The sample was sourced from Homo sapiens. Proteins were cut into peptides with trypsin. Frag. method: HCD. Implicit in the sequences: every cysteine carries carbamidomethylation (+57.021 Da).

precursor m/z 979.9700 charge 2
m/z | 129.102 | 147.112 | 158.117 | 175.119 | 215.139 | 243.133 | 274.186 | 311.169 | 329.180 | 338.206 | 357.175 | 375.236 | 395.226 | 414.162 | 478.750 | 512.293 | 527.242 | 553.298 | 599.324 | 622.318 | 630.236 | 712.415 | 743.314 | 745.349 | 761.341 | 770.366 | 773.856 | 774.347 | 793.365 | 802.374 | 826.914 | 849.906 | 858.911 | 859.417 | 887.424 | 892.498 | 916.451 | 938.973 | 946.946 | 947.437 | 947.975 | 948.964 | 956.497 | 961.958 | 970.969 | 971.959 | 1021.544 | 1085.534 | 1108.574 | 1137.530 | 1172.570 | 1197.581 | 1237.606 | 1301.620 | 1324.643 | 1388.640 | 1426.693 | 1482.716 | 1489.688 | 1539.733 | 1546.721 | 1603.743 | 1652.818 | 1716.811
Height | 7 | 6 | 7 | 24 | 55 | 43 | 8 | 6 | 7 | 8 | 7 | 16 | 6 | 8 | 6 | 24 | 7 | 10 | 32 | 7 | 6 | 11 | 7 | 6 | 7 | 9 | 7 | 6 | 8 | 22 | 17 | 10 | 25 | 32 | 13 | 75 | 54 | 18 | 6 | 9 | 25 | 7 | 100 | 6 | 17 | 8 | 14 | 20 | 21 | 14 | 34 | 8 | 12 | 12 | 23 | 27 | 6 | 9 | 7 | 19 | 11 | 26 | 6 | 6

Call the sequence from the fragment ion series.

Neutral mass 1957.925 Da (precursor m/z 979.9700, 2+).

y ladder, starting at 19.018 for water plus a proton, read from the C-terminus:
y1 175.119: +156.101 = R
y2 274.186: +99.067 = V
y3 375.236: +101.050 = T
y4 512.293: +137.057 = H
y5 599.324: +87.031 = S
y6 712.415: +113.091 = L/I
y8 956.497: +244.082 = tentatively D + E, or M(+15.99) + P, order unknown
y9 1085.534: +129.037 = E
y10 1172.570: +87.036 = S
y11 1301.620: +129.050 = E
y12 1388.640: +87.020 = S
y13 1489.688: +101.048 = T
y14 1546.721: +57.033 = G
y15 1603.743: +57.022 = G
y16 1716.811: +113.068 = L/I
Subtract the last y ion from the whole peptide (MH+): 242.12 = tentatively E + L/I, or K + N, order unknown

The steps fix <gap 242.12>LGGTSESE<gap 244.082>LSHTVR, where a mass stands for residues that they leave open. L = Leu or Ile.

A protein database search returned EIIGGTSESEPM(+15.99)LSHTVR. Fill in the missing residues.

The gap of 242.12 is EI, calculated 242.127.
The gap of 244.082 is PM(+15.99), calculated 244.088.
The whole peptide comes to 1957.942 Da, against 1957.925 measured.

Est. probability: 0.99
Peak labels: y8 (956.497) | y8-CH4SO (892.498) | a2 (215.139) | b2 (243.133) | y10 (1172.570) | y5 (599.324) | y16++ iso1 (859.417) | y12 (1388.640) | y15 (1603.743) | y16++ (858.911) | p-CH4SO++ (947.975) | y1 (175.119) | y4 (512.293) | y12-CH4SO (1324.643) | y15++ (802.374) | y10-CH4SO (1108.574) | y9 (1085.534) | y15-CH4SO (1539.733) | p-H2O++ (970.969) | y16-CH4SO++ (826.914) | y3 (375.236) | y9-CH4SO (1021.544) | y11-CH4SO (1237.606) | y11 (1301.620) | y14 (1546.721) | y6 (712.415) | b6-H2O (553.298) | y16-H2O++ (849.906) | y14-CH4SO (1482.716) | y15-CH4SO++ (770.366) | y2 (274.186) | y15-H2O++ (793.365) | b3-H2O (338.206) | y13 (1489.688) | y14++ (773.856) | IGGT internal (329.180) | y16 (1716.811) | y16-CH4SO (1652.818) | b4-H2O (395.226) | y13++ (745.349)